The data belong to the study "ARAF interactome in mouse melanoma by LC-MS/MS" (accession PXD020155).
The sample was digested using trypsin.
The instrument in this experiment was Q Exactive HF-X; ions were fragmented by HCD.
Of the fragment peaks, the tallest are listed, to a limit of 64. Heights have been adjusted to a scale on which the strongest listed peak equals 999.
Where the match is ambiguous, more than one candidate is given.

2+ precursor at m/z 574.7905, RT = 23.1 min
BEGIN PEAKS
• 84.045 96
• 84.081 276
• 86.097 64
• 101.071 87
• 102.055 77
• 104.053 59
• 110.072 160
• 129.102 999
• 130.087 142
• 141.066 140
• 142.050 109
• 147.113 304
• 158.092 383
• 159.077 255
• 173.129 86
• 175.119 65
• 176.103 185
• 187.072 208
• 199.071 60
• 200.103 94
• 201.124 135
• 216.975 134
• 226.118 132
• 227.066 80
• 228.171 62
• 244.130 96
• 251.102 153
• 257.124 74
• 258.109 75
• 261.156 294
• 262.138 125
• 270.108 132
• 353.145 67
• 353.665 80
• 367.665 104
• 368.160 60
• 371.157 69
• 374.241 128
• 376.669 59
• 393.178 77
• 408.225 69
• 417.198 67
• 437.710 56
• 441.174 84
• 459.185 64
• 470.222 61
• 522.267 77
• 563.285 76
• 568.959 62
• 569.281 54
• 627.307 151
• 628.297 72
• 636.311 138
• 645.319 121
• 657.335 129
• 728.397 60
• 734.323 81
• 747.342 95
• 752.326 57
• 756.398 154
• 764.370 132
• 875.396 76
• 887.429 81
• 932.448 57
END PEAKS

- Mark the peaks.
  147.113 is y(1) +K; 262.138 is y(2) +D; 393.178 is y(3) +M; 563.285 is y(5) +AV; 657.335 is b(6); 756.398 is b(7) +V; 887.429 is b(8) +M; 129.102 is y(1)-H2O; 130.087 is y(1)-NH3; 244.130 is y(2)-H2O; 645.319 is y(6)-NH3; 84.045 is imm E-H2O; 84.081 is imm K-NH3; 102.055 is imm E; 104.053 is imm M

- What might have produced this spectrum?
  #1 RNSEVAVMDK	99%